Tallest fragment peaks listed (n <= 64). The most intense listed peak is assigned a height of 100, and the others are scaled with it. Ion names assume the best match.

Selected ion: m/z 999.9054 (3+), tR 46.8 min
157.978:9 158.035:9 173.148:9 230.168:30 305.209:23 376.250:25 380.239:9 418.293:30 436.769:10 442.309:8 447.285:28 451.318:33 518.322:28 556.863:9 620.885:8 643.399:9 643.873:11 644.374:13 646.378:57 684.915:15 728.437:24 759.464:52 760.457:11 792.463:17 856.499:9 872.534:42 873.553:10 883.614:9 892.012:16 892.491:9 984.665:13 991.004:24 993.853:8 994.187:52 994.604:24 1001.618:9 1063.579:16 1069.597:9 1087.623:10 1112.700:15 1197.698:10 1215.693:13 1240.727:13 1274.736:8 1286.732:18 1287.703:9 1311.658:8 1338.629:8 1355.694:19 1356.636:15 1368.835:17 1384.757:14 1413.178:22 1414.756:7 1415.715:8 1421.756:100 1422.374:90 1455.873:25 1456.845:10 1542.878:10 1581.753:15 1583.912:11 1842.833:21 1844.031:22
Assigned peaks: {"y1": 451.318, "y2": 883.614, "y2²⁺": 442.309, "y3": 984.665, "y4": 1112.700, "y4²⁺": 556.863, "y5²⁺": 620.885, "y7": 1368.835, "y7²⁺": 684.915, "y8": 1455.873, "y8²⁺": 728.437, "y9": 1583.912, "y9²⁺": 792.463, "y10²⁺": 856.499, "y11²⁺": 892.012, "y14²⁺": 1063.579, "b1": 376.250, "b2": 447.285, "b3": 518.322, "b4": 646.378, "b5": 759.464, "b6": 872.534, "b8": 1087.623, "b9": 1215.693, "b10": 1286.732, "b9-H2O": 1197.698, "whole tag": 305.209}
Putative peptide: [TMTpro]-AAAQLLQSQAQQSGAQQTK[TMTpro]K[TMTpro]
Match confidence: very strong
PTMs: a TMTpro tag on the N-terminus, a TMTpro tag on K19 and a TMTpro tag on K20
Formula: C110[13C]21H224N32[15N]6O40
Backbone bonds with an ion: 17 of 19
Measured neutral mass: 2996.694 Da
Residues the ladder does not order: Q7-S8, G14-A15

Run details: Organisms in this study: Homo sapiens and Bos taurus. The proteins underwent trypsin digestion. Fragmentation was carried out by HCD, with Orbitrap Ascend as the instrument.